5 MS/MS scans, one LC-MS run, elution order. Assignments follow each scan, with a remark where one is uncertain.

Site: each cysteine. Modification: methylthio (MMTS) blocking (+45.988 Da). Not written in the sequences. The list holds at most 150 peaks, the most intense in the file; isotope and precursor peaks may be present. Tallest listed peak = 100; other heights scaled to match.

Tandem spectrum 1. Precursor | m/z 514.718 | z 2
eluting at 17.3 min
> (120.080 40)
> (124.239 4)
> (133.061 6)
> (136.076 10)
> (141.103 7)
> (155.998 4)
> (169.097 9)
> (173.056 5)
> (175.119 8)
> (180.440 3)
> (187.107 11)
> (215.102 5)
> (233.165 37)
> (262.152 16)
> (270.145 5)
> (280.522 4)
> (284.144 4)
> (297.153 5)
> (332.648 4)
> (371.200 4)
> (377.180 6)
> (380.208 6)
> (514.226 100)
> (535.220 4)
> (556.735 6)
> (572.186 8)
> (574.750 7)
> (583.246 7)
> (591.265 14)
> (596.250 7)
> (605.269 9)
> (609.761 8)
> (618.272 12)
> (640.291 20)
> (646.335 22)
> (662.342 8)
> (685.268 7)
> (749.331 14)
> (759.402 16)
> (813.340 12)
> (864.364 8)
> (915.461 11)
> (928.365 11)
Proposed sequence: VDGALCM[Oxidation]EK at M+1
Posterior probability: 0.65
Other candidates: none in contention
Explained peaks:
  187.107 a2
  215.102 b2
  572.186 y4
  685.268 y5
  749.331 y7-CH4SO
  813.340 y7
  928.365 y8

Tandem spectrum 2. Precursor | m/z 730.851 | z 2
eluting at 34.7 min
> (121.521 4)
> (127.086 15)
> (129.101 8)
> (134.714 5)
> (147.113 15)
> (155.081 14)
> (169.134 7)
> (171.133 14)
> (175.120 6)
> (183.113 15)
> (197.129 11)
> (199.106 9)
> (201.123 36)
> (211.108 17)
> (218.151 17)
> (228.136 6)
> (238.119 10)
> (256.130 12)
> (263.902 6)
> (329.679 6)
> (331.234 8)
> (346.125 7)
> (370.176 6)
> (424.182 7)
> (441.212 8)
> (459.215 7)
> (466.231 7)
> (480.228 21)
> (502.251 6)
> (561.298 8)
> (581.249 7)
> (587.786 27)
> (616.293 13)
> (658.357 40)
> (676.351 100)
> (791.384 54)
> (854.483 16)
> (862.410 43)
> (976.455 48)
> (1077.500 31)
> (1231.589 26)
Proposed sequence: EVGPTNADPVCLAK at M+1
Posterior probability: 0.99
Other candidates: none in contention
Order taken from the database: E1-V2, P9-V10
Explained peaks:
  127.086 int GP-CO
  129.101 y1-H2O
  147.113 y1
  155.081 int GP
  169.134 int PV-CO
  197.129 int PV
  199.106 int PT
  201.123 a2
  211.108 b2-H2O
  218.151 y2
  238.119 int GPT-H2O
  256.130 int GPT
  331.234 y3
  346.125 int PVC
  466.231 b5-H2O
  480.228 y4
  581.249 b6-NH3
  587.786 y11++
  616.293 y12++
  676.351 y6
  791.384 y7
  862.410 y8
  976.455 y9
  1077.500 y10
  1231.589 y12

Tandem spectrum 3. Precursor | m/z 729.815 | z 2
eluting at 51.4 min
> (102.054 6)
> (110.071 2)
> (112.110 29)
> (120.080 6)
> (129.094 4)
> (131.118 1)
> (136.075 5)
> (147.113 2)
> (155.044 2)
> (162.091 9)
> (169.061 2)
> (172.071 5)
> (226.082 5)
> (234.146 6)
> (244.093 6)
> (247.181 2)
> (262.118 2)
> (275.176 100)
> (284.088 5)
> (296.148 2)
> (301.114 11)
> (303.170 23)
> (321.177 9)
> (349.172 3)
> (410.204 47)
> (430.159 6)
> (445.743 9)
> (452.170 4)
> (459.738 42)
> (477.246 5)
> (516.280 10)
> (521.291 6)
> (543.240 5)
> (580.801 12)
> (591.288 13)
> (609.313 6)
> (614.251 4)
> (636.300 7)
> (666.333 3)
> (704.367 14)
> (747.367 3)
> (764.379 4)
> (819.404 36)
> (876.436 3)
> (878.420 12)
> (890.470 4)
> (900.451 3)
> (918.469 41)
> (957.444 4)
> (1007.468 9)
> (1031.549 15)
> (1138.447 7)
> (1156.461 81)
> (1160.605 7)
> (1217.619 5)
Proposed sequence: [Delta:H(2)C(2)]-YICENQDSISSK
Posterior probability: 0.85
Other candidates: none in contention
Order taken from the database: Y1-I2, Q6-D7, S8-I9
Explained peaks:
  102.054 imm(E)
  136.075 imm(Y)
  147.113 y1
  162.091 a1
  226.082 int EN-H2O
  234.146 y2
  244.093 int EN
  275.176 a2
  303.170 b2
  321.177 y3
  452.170 b3
  521.291 y5
  764.379 y7
  878.420 y8
  1007.468 y9
  1138.447 b9
  1156.461 y10

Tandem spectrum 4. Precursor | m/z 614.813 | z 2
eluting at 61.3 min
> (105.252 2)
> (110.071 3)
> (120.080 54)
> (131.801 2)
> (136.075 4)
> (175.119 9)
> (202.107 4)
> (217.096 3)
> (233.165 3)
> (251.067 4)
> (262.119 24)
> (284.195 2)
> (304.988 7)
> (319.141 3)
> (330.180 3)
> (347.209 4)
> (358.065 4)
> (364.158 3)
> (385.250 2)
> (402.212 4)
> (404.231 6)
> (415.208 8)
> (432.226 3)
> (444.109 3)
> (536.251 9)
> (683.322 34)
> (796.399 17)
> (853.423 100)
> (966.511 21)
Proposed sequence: unassigned

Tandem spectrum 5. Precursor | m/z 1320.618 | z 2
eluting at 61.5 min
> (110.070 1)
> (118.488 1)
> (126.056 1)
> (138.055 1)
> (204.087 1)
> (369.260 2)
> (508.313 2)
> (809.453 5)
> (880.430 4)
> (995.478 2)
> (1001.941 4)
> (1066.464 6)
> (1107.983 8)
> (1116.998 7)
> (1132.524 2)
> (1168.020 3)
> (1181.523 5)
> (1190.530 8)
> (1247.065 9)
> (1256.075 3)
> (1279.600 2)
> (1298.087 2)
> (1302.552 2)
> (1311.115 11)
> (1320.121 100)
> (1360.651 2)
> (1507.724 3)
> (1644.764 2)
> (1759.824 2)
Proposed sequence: LVRPEVDVMCTAFHDNEETFLK at M+1
Posterior probability: 0.99
Other candidates: none in contention
Order taken from the database: L1-R3, P4-D7, V8-A12, N16-E17
Explained peaks:
  110.070 imm(H)
  369.260 b3
  508.313 y4
  809.453 b7
  880.430 y7
  995.478 y8
  1001.941 b17++
  1066.464 b18++
  1107.983 b19-H2O++
  1116.998 b19++
  1132.524 y9
  1181.523 b20-H2O++
  1190.530 b20++
  1247.065 b21++
  1279.600 y10
  1311.115 prec-H2O++
  1320.121 prec++
  1360.651 b12
  1507.724 b13
  1644.764 b14
  1759.824 b15

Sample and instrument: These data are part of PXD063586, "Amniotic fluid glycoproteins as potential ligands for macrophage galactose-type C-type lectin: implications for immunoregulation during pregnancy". This one is from Homo sapiens. Experimental condition: material: amniotic fluid. Proteins were subjected to digestion with trypsin. Instrument | Orbitrap Exploris 480.